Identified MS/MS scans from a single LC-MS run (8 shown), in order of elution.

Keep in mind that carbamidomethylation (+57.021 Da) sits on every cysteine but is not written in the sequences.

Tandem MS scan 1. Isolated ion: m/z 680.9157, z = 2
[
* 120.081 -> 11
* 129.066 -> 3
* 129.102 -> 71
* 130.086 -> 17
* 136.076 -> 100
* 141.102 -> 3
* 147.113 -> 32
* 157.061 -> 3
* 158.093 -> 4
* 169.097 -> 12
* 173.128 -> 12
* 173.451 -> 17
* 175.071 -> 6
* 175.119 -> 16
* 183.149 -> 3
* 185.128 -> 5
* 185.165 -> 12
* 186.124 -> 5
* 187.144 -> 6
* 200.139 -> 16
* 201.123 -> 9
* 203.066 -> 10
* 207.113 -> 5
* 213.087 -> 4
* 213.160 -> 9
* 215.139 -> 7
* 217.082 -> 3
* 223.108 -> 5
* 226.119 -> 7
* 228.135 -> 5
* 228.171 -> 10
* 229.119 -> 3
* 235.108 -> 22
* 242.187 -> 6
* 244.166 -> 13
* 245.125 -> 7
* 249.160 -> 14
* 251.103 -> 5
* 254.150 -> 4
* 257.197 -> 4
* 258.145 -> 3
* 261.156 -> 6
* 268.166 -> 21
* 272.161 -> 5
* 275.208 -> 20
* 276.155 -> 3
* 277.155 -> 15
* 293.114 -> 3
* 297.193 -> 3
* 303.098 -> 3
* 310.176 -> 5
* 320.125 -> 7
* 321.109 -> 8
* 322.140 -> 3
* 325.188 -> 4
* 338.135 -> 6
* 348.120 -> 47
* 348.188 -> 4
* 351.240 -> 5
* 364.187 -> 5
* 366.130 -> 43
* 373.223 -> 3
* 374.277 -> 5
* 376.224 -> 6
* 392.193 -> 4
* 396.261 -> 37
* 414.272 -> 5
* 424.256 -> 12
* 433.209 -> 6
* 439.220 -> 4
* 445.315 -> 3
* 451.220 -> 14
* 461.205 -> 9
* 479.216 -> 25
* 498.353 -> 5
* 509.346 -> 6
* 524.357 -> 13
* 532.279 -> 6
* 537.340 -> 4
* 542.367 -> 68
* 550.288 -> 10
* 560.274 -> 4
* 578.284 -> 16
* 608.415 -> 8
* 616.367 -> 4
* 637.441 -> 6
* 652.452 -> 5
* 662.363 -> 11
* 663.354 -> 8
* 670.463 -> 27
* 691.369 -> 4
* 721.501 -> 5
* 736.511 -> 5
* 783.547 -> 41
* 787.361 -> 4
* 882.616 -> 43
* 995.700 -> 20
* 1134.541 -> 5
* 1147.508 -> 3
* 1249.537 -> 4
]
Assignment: N[+0.9840]SYLVIKPAVKK
P(correct): 99%
Interpreted peaks: 136.076 immonium Y; 129.102 y1-H2O; 542.367 y5; 348.120 b3-H2O; 882.616 y8; 366.130 b3; 783.547 y7; 396.261 KPAV internal; 147.113 y1; 670.463 y6; 479.216 b4; 268.166 PAV internal; 995.700 y9; 275.208 y2; 130.086 y1-NH3; 578.284 b5; 277.155 YL internal; 451.220 a4; 249.160 YL-CO internal; 169.097 PA internal; 185.165 LV-CO internal; 550.288 a5; 203.066 b2; 228.171 VK internal; 461.205 b4-H2O; 213.160 LV internal; 242.187 IK internal; 338.135 a3; 376.224 YLV internal; 175.071 a2; 374.277 y3; 223.108 SY-CO internal; 251.103 SY internal; 498.353 y9++; 364.187 SYL internal; 560.274 b5-H2O; 257.197 y2-H2O; 691.369 b6; 445.315 y4; 297.193 KPA internal; 141.102 PA-CO internal

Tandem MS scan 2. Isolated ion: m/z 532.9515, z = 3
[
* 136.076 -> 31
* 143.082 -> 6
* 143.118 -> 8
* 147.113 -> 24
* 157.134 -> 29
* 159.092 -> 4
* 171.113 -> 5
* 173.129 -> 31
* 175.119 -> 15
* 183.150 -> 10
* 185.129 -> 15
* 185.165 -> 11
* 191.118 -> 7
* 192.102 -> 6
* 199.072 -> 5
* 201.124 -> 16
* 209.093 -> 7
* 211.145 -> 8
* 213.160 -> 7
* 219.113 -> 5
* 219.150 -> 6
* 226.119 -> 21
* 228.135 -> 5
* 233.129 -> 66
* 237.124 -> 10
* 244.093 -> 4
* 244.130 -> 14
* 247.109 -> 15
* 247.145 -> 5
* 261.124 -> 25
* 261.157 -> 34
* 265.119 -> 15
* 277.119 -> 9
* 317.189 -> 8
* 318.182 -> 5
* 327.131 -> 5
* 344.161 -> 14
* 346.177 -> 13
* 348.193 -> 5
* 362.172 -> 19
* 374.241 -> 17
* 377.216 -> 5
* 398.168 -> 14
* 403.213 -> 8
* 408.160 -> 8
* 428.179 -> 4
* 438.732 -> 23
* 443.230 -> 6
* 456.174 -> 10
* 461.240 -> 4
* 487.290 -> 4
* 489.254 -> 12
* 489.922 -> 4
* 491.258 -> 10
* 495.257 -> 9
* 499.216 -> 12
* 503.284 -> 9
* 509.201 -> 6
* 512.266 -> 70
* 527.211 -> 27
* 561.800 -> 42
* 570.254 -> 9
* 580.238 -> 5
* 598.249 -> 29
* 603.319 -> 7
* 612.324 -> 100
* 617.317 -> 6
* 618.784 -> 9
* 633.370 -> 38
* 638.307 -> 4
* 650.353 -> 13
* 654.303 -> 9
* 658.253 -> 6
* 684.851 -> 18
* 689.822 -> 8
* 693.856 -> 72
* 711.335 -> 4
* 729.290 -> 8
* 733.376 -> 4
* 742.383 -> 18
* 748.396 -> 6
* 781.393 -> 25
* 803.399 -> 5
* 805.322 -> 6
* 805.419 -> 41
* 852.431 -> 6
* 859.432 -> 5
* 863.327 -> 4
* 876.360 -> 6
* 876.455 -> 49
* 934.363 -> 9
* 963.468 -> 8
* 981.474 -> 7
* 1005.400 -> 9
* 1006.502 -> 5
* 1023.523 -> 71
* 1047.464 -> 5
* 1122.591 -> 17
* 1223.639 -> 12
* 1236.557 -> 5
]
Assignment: IPYTVFAGDK[+14.0157]NTTR
P(correct): 90%
Interpreted peaks: 612.324 y11++; 693.856 y12++; 1023.523 y9; 512.266 y9++; 233.129 PY-CO internal; 876.455 y8; 561.800 y10++; 805.419 y7; 633.370 y5; 173.129 TV-CO internal; 136.076 immonium Y; 261.124 PY internal; 438.732 y8++; 362.172 PYT internal; 684.851 y12-H2O++; 742.383 y13++; 1122.591 y10; 201.124 TV internal; 265.119 YT internal; 175.119 y1; 247.109 YT-H2O internal; 344.161 PYT-H2O internal; 1223.639 y11; 237.124 YT-CO internal; 491.258 y4; 183.150 a2; 495.257 y13+++; 317.189 y5++; 211.145 b2; 403.213 y7++; 603.319 y11-H2O++; 191.118 FA-CO internal; 748.396 y6; 219.150 VF-CO internal; 1006.502 y9-NH3; 247.145 VF internal; 859.432 y8-NH3; 219.113 FA internal; 348.193 TVF internal; 377.216 y3; 318.182 VFA internal; 244.093 AGD internal; 461.240 PYTV internal; 733.376 y13-H2O++

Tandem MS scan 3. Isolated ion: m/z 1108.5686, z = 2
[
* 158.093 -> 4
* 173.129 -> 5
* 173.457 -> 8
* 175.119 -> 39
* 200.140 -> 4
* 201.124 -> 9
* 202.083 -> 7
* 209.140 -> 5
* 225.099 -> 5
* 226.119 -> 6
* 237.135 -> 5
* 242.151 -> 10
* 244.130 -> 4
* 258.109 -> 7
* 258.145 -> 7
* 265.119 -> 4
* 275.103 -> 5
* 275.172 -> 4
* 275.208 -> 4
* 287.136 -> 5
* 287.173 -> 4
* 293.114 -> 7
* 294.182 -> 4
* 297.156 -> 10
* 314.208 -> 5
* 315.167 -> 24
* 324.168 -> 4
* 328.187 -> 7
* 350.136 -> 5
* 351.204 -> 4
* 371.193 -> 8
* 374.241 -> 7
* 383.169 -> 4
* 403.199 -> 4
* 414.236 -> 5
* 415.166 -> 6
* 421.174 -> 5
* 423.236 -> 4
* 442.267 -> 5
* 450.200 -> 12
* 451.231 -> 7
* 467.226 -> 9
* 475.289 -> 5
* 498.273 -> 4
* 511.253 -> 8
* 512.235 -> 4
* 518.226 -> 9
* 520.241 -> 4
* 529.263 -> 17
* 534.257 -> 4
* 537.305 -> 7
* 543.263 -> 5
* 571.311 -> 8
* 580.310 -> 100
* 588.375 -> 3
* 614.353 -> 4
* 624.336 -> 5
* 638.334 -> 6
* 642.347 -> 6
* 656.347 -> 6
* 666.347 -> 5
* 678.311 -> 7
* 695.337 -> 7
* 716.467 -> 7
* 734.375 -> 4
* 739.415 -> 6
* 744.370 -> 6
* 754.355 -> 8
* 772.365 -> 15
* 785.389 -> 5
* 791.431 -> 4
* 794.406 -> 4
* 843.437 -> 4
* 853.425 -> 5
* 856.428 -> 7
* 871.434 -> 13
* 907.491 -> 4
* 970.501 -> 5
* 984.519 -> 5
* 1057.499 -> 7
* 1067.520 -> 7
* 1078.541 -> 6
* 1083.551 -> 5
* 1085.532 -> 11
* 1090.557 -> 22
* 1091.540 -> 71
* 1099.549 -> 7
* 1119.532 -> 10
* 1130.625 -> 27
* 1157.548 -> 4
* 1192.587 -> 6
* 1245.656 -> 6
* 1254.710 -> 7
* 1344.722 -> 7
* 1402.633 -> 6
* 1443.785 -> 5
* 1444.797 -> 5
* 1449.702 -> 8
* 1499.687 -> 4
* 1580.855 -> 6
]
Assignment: EYGVSVHVVDPMADKIEAKK with an M+1 precursor
P(correct): 90%
Interpreted peaks: 1130.625 y10; 315.167 ADK internal; 772.365 b7; 871.434 b8; 1085.532 b10; 518.226 b5-H2O; 754.355 b7-H2O; 451.231 HVVD internal; 1344.722 y12; 1067.520 b10-H2O; 293.114 b2; 716.467 y6; 656.347 PMADKI internal; 226.119 GVS-H2O internal; 744.370 a7; 1245.656 y11; 415.166 DPMA internal; 1580.855 y14; 1444.797 y13 13C; 543.263 b10++; 350.136 b3; 970.501 b9; 442.267 KIEA internal; 275.103 b2-H2O; 853.425 b8-H2O; 475.289 y4; 1443.785 y13; 843.437 a8; 534.257 b10-H2O++; 244.130 GVS internal; 324.168 SVH internal; 275.208 y2; 265.119 a2; 423.236 VSVH internal; 1499.687 b14; 588.375 y5

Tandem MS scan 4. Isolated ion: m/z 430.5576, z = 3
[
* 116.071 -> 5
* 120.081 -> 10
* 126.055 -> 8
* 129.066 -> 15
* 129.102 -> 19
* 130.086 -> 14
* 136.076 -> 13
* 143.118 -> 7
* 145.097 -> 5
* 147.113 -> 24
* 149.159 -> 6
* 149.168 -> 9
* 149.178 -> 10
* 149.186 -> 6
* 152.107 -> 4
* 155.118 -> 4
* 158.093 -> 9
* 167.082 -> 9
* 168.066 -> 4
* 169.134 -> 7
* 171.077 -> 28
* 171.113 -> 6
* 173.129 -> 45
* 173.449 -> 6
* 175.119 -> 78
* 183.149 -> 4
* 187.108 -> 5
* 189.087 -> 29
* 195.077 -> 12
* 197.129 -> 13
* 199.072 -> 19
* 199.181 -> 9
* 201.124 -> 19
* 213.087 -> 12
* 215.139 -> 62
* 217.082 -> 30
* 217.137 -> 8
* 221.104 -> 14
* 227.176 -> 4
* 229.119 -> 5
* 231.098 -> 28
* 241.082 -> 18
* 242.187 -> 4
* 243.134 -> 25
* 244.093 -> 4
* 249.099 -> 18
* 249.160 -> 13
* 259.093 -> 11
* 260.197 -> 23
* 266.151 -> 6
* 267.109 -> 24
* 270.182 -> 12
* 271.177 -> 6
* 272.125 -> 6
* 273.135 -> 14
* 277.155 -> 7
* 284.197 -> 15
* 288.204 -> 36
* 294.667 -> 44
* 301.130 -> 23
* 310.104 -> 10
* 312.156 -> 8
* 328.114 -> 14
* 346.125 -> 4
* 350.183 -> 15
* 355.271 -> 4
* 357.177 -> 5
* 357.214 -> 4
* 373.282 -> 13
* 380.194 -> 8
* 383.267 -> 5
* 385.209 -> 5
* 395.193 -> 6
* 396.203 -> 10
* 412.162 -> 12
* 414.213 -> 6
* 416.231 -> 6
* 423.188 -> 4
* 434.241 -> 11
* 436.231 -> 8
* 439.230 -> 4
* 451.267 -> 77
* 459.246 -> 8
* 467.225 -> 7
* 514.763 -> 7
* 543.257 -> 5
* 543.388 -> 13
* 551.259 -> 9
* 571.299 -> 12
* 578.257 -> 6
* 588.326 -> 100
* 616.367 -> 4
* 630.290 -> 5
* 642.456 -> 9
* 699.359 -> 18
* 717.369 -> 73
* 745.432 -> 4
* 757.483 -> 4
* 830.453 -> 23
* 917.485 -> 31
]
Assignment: LEESLEHYLR with an M+1 precursor
P(correct): 99%
Interpreted peaks: 588.326 y4; 175.119 y1; 451.267 y3; 717.369 y5; 215.139 a2; 173.129 SL-CO internal; 294.667 y4++; 288.204 y2; 917.485 y7; 217.082 ES internal; 189.087 ES-CO internal; 231.098 EE-CO internal; 243.134 b2; 267.109 EH internal; 301.130 HY internal; 830.453 y6; 201.124 SL internal; 199.072 ES-H2O internal; 699.359 y5-H2O; 241.082 EE-H2O internal; 249.099 EH-H2O internal; 350.183 y5-H2O++; 328.114 EES-H2O internal; 273.135 HY-CO internal; 249.160 YL-CO internal; 136.076 immonium Y; 571.299 y4-NH3; 434.241 y3-NH3; 259.093 EE internal; 158.093 y1-NH3; 380.194 LEH internal; 459.246 y7++; 467.225 SLEH internal; 277.155 YL internal; 514.763 y8-H2O++; 414.213 HYL internal; 271.177 y2-NH3; 543.257 LEHY internal; 346.125 EES internal

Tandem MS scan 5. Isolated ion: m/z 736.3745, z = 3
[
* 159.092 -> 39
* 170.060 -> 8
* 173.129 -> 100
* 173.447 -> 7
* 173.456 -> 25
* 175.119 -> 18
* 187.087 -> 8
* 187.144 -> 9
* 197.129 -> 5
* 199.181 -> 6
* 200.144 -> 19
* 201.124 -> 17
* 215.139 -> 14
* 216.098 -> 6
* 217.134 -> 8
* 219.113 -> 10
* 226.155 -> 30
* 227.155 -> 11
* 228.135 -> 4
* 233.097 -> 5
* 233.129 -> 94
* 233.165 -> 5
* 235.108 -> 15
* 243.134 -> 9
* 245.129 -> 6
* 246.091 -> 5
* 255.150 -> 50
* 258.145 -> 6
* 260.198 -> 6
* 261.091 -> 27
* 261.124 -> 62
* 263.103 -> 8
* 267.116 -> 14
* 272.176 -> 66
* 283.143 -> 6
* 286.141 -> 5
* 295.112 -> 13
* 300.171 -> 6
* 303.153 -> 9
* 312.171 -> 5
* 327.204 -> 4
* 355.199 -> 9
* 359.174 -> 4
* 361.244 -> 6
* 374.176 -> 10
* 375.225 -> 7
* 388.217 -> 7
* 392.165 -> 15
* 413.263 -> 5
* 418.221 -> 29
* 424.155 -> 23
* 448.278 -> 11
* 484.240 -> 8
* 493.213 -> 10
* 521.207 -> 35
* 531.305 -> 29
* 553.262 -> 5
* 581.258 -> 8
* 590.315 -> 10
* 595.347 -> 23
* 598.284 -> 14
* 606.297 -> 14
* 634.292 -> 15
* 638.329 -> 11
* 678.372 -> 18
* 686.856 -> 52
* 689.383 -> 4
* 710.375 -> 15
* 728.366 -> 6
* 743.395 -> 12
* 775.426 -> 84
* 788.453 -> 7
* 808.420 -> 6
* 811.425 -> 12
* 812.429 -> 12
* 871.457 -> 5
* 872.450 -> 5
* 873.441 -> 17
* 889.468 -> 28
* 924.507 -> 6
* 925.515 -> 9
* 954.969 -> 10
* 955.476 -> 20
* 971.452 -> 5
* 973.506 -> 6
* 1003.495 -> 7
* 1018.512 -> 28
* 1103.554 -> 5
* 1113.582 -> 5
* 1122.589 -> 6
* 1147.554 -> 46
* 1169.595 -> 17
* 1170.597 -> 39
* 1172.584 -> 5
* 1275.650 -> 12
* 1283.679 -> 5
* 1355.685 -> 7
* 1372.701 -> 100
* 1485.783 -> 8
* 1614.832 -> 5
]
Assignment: SLPYMELPKEENPFLGWR with an M+1 precursor
P(correct): 99%
Interpreted peaks: 173.129 a2; 1372.701 y11; 233.129 PY-CO internal; 775.426 y6; 261.124 PY internal; 686.856 y11++; 1147.554 y9; 159.092 immonium W; 1170.597 b10-H2O; 521.207 PYME internal; 226.155 PK internal; 418.221 y3; 531.305 y4; 889.468 y7; 1018.512 y8; 261.091 ME internal; 424.155 YME internal; 955.476 y15++ 13C; 175.119 y1; 678.372 y5; 201.124 b2; 873.441 y14++; 634.292 PYMEL internal; 392.165 PYM internal; 267.116 YM-CO internal; 598.284 PKEEN internal; 215.139 EL-CO internal; 295.112 YM internal; 1275.650 y10; 743.395 y12++; 638.329 y10++; 954.969 y15++; 374.176 MEL internal; 355.199 PKE internal; 243.134 EL internal; 1485.783 y12; 484.240 PKEE internal; 217.134 PF-CO internal; 388.217 y6++; 1003.495 y16++; 1355.685 y11-NH3; 245.129 PF internal; 258.145 KE internal; 1614.832 y13; 872.450 y7-NH3; 233.097 ME-CO internal; 1103.554 prec++; 359.174 NPF internal

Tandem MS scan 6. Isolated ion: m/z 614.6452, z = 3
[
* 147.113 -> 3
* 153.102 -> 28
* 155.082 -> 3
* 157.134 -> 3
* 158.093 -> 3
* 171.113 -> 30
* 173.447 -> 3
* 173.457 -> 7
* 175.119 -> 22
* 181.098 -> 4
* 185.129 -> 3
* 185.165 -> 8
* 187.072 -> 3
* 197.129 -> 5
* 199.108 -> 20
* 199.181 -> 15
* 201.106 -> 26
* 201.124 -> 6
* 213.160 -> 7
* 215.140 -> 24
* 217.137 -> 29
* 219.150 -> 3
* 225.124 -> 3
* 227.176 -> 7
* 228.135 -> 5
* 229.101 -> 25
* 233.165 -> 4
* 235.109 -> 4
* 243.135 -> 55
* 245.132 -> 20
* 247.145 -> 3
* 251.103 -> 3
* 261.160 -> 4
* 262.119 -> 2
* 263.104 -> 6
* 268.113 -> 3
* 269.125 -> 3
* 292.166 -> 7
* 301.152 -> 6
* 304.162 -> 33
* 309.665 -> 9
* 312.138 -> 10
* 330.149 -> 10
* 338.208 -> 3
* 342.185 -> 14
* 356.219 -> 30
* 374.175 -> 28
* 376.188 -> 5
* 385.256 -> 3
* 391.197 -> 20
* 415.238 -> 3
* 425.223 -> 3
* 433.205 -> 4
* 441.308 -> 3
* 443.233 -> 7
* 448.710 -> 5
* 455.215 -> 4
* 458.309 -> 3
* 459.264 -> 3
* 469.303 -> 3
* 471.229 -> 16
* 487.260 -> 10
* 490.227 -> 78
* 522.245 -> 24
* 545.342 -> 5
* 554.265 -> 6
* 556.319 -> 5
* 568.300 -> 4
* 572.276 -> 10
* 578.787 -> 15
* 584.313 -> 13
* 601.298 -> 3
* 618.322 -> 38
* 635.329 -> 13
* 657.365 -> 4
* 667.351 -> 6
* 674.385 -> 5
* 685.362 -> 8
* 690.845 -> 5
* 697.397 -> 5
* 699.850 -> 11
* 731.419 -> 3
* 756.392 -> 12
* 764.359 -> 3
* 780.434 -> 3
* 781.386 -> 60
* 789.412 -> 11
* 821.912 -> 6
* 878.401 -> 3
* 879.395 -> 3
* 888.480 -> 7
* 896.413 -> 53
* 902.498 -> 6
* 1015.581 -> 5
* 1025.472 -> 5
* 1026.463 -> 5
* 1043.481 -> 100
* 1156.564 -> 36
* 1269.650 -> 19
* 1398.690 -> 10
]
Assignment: TPMLELIFDYKGEER with an M+1 precursor
P(correct): 99%
Interpreted peaks: 1043.481 y8; 490.227 y4; 781.386 y6; 243.135 LE internal; 896.413 y7; 618.322 y5; 1156.564 y9; 304.162 y2; 171.113 a2; 356.219 LEL internal; 217.137 ML-CO internal; 374.175 MLE internal; 201.106 PM-CO internal; 229.101 PM internal; 215.140 LE-CO internal; 522.245 y8++; 175.119 y1; 199.108 b2; 391.197 y6++; 245.132 ML internal; 1269.650 y10; 471.229 PMLE internal; 199.181 LI-CO internal; 578.787 y9++; 342.185 PML internal; 584.313 PMLEL internal; 635.329 y10++; 756.392 y12++; 699.850 y11++; 330.149 b3; 487.260 MLEL internal; 312.138 b3-H2O; 1398.690 y11; 572.276 b5; 309.665 y5++; 685.362 b6; 443.233 b4; 292.166 YK internal; 227.176 LI internal; 301.152 y5-NH3++; 554.265 b5-H2O; 667.351 b6-H2O; 263.104 FD internal; 821.912 y13++; 376.188 IFD internal; 1026.463 y8-NH3; 448.710 y7++; 690.845 y11-H2O++; 1025.472 y8-H2O; 697.397 PMLELI internal; 235.109 FD-CO internal; 233.165 IF-CO internal; 433.205 y3; 181.098 b2-H2O; 657.365 a6; 261.160 IF internal; 338.208 LEL-H2O internal; 780.434 b7-H2O; 879.395 y7-NH3; 225.124 LE-H2O internal; 764.359 y6-NH3; 425.223 b4-H2O; 469.303 LELI internal; 601.298 y5-NH3; 187.072 GE internal; 158.093 y1-NH3; 878.401 y7-H2O; 415.238 a4

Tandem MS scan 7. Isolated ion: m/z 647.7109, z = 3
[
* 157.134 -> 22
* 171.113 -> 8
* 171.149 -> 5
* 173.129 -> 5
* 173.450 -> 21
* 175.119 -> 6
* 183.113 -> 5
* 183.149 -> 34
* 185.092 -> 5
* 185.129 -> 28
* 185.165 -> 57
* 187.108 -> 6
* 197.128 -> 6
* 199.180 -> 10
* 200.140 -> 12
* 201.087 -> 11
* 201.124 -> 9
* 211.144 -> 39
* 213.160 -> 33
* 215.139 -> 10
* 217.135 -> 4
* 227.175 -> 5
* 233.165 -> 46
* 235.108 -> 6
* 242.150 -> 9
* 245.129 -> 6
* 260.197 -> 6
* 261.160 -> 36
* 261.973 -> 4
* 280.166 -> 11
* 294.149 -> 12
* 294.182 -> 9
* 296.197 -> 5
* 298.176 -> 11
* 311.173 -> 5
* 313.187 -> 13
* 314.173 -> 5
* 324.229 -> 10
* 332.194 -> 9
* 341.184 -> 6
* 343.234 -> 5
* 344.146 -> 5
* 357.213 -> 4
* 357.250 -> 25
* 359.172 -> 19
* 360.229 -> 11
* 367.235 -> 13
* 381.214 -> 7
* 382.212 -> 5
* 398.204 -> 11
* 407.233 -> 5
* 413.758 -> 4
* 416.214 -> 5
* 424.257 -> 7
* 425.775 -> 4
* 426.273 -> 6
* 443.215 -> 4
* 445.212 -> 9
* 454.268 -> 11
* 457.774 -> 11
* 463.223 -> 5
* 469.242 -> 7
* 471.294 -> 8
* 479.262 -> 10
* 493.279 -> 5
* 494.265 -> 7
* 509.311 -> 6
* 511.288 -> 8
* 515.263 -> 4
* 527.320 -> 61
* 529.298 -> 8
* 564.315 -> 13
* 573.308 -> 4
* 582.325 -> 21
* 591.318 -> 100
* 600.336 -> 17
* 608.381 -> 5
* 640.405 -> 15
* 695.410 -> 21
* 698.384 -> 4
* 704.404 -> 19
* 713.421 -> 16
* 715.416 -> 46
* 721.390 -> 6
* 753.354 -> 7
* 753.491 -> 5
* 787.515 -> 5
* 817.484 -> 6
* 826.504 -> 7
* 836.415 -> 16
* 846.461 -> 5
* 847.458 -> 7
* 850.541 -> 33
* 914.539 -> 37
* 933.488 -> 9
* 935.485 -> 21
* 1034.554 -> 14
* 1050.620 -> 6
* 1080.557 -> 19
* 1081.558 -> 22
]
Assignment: IAIGASSIIAEPLLPSLM[+15.9949]K with an M+1 precursor
P(correct): 99%
Interpreted peaks: 591.318 y5; 527.320 y5-CH4SO; 914.539 y8; 850.541 y8-CH4SO; 185.129 b2; 157.134 a2; 582.325 b7-H2O; 695.410 b8-H2O; 704.404 y6; 600.336 b7; 713.421 b8; 640.405 y6-CH4SO; 313.187 AIGA internal; 294.149 y2; 298.176 LPS internal; 280.166 LPS-H2O internal; 457.774 y8++; 324.229 PLL internal; 445.212 PSLM[+15.9949] internal; 242.150 AIG internal; 494.265 y4; 826.504 b9; 817.484 y7; 1050.620 y10-CH4SO; 426.273 b5; 314.173 IAE internal; 407.233 y3; 343.234 y3-CH4SO; 753.491 y7-CH4SO; 573.308 y5-H2O; 425.775 y8-CH4SO++

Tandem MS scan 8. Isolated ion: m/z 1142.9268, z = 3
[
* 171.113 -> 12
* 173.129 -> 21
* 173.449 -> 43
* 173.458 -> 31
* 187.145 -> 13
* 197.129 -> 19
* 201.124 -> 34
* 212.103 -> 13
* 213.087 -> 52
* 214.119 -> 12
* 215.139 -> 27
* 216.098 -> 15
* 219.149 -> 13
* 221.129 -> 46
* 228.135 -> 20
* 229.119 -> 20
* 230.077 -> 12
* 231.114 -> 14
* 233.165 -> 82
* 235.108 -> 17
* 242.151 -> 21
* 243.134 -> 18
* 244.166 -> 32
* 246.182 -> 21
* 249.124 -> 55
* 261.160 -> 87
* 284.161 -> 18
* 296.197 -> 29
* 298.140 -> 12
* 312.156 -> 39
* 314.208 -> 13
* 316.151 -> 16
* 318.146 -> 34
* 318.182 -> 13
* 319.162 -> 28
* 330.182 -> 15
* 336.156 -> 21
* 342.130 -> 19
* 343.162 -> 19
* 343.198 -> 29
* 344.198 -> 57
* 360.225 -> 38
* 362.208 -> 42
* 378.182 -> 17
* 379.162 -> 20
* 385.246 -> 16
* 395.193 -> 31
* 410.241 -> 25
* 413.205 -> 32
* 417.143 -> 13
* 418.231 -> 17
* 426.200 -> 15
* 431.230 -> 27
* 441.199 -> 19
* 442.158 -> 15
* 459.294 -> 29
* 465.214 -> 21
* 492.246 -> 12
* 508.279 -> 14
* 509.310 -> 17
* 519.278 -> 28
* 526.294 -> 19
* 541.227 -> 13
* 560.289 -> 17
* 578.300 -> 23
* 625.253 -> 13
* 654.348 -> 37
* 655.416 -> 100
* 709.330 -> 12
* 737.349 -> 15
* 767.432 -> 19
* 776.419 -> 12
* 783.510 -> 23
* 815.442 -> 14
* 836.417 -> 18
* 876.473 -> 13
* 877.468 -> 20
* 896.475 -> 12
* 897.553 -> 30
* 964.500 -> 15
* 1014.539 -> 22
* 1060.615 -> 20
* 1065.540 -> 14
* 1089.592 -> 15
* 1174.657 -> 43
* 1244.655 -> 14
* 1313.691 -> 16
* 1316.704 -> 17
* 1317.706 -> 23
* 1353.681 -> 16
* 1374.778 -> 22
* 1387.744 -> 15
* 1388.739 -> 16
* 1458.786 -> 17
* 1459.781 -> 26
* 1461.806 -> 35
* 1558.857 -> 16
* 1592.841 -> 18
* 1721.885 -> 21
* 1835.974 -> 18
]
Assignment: IFTFSIDNPDVTLQIEMSSINYNKPVVNVK with an M+1 precursor
P(correct): 85%
Could also be: IFTFSIDN[+0.9840]PDVTLQIEMSSINYNKPVVNVK (10%)
Deamidation and a 13C precursor both add about 1 Da.
Interpreted peaks (best match): 655.416 y6; 261.160 b2; 233.165 a2; 344.198 b3-H2O; 1174.657 y10; 362.208 b3; 312.156 PDV internal; 360.225 y3; 654.348 PDVTLQ internal; 1461.806 y13; 318.146 TFS-H2O internal; 413.205 PDVT internal; 897.553 y8; 343.198 y3-NH3; 296.197 PVV internal; 459.294 y4; 410.241 PVVN internal; 783.510 y7; 578.300 b5-H2O; 1374.778 y12; 1721.885 y15; 246.182 y2; 336.156 TFS internal; 1060.615 y9; 343.162 IDN internal; 1592.841 y14; 509.310 PVVNV internal; 316.151 SID internal; 426.200 NPDV internal; 442.158 DNPD internal; 1244.655 y22++; 314.208 VTL internal; 298.140 SID-H2O internal

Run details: Sample: Fusobacterium nucleatum subsp. nucleatum ATCC 23726. Sample conditions: strain: ATCC 23726; material: cells; genome: NZ_CP028109.1. Cleavage enzyme: trypsin. Run on Orbitrap Fusion, fragmented with HCD.